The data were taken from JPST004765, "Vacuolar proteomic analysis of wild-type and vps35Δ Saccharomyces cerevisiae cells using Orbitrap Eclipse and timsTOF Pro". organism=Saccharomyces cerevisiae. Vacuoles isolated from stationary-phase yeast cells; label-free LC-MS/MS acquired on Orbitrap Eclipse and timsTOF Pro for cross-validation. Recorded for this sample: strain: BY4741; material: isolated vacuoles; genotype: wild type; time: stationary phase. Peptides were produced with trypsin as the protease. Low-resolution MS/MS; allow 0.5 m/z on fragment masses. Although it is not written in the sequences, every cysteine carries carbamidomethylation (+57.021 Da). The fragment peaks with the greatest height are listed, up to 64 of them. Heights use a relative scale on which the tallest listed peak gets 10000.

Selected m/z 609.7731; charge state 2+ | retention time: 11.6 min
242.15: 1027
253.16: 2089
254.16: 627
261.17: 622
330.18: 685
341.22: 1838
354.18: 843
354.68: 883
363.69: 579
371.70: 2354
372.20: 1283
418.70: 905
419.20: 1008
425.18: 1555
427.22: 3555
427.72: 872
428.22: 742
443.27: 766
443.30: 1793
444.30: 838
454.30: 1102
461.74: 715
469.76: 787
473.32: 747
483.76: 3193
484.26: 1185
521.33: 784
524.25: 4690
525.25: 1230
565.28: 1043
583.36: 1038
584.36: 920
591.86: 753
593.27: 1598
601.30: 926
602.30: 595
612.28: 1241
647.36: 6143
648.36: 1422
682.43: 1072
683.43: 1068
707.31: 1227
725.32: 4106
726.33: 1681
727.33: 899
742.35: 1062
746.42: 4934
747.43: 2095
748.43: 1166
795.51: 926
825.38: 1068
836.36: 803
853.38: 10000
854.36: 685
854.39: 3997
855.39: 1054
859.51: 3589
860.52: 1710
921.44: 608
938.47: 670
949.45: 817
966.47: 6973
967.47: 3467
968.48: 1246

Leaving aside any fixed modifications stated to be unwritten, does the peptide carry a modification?
None to report.

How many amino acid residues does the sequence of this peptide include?
Length: 11 residues.

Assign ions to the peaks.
{"y9": 966.47, "b4": 425.18, "b5": 524.25, "b7": 725.32, "b8": 853.38, "b8^2": 427.22, "b9^2": 483.76, "b6-H2O": 593.27, "b7-H2O": 707.31, "b8-NH3": 836.36, "a8": 825.38, "a9": 938.47, "y2 or b2": 253.16, "b9-NH3 or y9-NH3": 949.45, "b5+i": 525.25, "b7+i": 726.33, "b8+i": 854.36, "y9+i": 967.47}

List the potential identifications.
DHGDVSNQLYA
Confidence: 98%

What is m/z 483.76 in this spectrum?
The peak at m/z 483.76 belongs to b9^2, i.e. the first 9 residues (DHGDVSNQL), charge 2+.

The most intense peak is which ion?
What appears at m/z 853.38 is b8, namely the first 8 residues (DHGDVSNQ), charge 1+.